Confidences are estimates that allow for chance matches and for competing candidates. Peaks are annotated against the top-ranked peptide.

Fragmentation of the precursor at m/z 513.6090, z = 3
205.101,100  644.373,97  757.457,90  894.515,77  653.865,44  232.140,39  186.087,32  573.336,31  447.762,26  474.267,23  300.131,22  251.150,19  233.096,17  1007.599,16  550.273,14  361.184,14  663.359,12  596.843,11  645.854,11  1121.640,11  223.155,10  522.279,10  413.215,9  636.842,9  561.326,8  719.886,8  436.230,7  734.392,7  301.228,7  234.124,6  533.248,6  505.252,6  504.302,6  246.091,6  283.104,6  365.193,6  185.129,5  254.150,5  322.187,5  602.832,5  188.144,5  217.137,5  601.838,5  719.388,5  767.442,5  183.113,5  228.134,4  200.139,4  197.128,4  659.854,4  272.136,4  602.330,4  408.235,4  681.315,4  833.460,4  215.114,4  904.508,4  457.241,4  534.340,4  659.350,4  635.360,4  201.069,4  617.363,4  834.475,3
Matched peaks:
232.14  y2 +GR
361.18  y3 +E
474.27  y4 +L
573.34  y5 +V
644.37  y6 +A
757.46  y7 +L
894.52  y8 +H
447.76  y8²⁺
1007.60  y9 +L
504.30  y9²⁺
1121.64  y10 +N
561.33  y10²⁺
596.84  y11²⁺ +A
653.87  y12²⁺ +N
719.39  y13²⁺ +M
233.10  b2 +TM
215.11  y2-NH3
457.24  y4-NH3
205.10  a2
185.13  int. LA
186.09  int. NA
200.14  int. NL-CO
223.16  int. LH-CO
228.13  int. NL
246.09  int. MN
251.15  int. LH
300.13  int. NAN
322.19  int. HLA
365.19  int. NLH
413.22  int. NANL
436.23  int. ANLH
719.89  y13²⁺ M+1
Top hit: TMNANLHLAVLEGR (confidence 0.99)
Modifications: none; Calculated monoisotopic mass: 1537.8035 Da; Error: +1.1 ppm; Intensity explained: 81%; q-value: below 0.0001; Source protein: Imidazoleglycerol-phosphate dehydratase (hisB, Q8KEF4); Location: 146-159; Residues whose order the peaks leave open: G13-R14

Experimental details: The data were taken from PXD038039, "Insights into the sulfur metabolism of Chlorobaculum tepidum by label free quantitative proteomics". The origin of the sample is Chlorobaculum tepidum TLS. Lysis in S-TRAP buffer, TCEP/IAA, S-TRAP digestion, C18 desalting; nanoLC (C18, 45 min gradient for globules, 180 min for cells) on Orbitrap Fusion Lumos, DDA, HCD. Conditions of this sample: material: whole cell lysate; time: 20 hours post incubation. Enzyme: trypsin. Peptide fragmentation: HCD.